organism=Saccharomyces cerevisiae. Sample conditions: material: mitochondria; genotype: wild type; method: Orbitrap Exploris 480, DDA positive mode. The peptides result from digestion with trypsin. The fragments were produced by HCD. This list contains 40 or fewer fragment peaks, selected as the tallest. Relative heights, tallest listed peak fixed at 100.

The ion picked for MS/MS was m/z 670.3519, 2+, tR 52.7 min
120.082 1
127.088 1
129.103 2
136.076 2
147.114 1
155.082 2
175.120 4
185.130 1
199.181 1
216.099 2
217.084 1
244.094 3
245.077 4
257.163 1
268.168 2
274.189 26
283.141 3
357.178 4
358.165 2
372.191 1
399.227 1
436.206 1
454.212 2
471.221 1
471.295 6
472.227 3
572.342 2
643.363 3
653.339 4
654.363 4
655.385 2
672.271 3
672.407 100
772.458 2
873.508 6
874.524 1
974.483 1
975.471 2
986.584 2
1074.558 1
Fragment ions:
m/z 120.08: imm. F
m/z 129.10: y1-18
m/z 147.11: y1
m/z 643.36: b6
m/z 975.47: b9
Top candidate: TVTELVM[+15.9949]NAFAK, probability 0.90
Modified residues: oxidation on M7; Formula: C59H98N14O19S; Calculated monoisotopic mass: 1338.6853 Da; Cleavages seen: 3 of 11; Source protein: Coenzyme Q-binding protein COQ10, mitochondrial (COQ10, Q08058); Position in protein: 176-187; Neutral mass: 1338.689 Da